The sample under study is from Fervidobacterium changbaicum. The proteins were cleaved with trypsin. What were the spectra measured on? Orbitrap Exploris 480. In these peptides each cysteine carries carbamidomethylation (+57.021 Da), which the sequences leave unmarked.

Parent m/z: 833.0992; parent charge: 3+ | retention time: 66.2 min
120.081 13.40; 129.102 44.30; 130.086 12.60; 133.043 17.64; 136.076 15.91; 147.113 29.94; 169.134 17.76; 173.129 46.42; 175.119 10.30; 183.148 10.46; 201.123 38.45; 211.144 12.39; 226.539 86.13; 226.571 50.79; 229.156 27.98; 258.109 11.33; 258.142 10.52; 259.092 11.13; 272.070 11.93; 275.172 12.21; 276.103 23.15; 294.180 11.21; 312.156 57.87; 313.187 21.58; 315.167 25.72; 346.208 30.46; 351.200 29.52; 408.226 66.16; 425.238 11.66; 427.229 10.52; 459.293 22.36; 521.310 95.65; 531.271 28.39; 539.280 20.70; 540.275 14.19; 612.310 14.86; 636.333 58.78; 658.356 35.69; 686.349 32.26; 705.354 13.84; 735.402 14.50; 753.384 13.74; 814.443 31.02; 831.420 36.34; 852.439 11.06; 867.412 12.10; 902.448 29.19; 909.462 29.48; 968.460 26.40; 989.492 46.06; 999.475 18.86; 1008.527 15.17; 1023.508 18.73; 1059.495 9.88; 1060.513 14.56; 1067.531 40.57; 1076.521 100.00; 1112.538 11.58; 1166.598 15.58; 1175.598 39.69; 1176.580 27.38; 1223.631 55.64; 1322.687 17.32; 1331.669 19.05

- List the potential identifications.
    SINPSKPDEVVGVVSSANEELAQK, 99%

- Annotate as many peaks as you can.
  - y(10), 1076.521
- b(12), 1223.631
- a(2), 173.129
- y(9), 989.492
- y(1)-H2O, 129.102
- b(10), 1067.531
- y(11), 1175.598
- b(2), 201.123
- y(7), 831.420
- y(3), 346.208
- y(1), 147.113
- y(8), 902.448
- b(9), 968.460
- b(3), 315.167
- y(4), 459.293
- internal PSK, 313.187
- y(13), 1331.669
- b(13), 1322.687
- b(11), 1166.598
- b(12)++, 612.310
- y(1)-NH3, 130.086
- y(2), 275.172
- y(2)-NH3, 258.142
- internal NPSK, 427.229
- y(10)-NH3, 1059.495

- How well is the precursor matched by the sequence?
  The theoretical m/z is 833.0975, which gives an error of +2.0 ppm.

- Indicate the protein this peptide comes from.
  L-glutamate gamma-semialdehyde dehydrogenase (pruA, A0ABX5QSU3), residues 62 to 85.